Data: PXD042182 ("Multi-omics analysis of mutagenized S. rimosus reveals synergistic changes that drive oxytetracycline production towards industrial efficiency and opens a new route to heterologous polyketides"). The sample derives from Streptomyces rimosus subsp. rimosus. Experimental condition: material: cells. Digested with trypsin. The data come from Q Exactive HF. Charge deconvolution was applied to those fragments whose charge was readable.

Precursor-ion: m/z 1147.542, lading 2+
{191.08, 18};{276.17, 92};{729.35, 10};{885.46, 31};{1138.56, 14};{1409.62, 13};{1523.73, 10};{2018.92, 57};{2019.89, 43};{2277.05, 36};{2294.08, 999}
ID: AGQGGSAGPAPETAAADRPGPSDTR
Confidence in the match: 0.60
Peak assignments: 276.17 is y2 | 729.35 is y7 | 885.46 is y8 | 1409.62 is b17 | 2018.92 is b23 | 2294.08 is precursor